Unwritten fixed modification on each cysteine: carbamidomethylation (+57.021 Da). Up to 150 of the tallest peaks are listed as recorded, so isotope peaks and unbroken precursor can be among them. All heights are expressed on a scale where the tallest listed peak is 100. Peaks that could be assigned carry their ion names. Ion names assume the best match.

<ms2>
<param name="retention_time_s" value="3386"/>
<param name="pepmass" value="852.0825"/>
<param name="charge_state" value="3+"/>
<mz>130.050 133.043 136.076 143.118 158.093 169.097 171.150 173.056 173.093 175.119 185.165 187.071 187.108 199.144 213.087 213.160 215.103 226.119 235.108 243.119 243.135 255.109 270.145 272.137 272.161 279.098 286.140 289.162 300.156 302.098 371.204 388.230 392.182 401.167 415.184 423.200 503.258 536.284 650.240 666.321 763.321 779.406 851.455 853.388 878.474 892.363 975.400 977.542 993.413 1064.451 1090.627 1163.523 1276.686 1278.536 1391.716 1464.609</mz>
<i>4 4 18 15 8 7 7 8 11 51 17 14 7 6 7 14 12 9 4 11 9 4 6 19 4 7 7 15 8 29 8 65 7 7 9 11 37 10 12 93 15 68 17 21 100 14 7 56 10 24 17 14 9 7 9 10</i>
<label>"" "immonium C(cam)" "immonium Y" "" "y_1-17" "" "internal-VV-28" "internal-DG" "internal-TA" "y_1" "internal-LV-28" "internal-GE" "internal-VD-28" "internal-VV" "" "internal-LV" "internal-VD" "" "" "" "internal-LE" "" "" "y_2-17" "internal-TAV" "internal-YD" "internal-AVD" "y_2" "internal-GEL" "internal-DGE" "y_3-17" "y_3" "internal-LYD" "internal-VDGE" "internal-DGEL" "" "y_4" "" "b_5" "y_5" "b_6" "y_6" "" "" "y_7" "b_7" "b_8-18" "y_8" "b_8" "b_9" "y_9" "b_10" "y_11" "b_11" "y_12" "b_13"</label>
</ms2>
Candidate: KCSNCLETAVDGELVVLYDVNR (secure, 99%)
Elemental formula: C107H176N30O38S2
Explained intensity: 87%
Cleavages seen: 16 of 21
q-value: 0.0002
Protein: Inter-alpha-trypsin inhibitor heavy chain 2 (ITIH2, F7DAF6)
Taxon: Equus caballus
Measured neutral mass: 2553.226 Da
Residues the ladder does not order: K1-C5, G12-E13

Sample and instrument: This one is from Equus caballus. Proteolytic enzyme: trypsin. Measured on Q Exactive.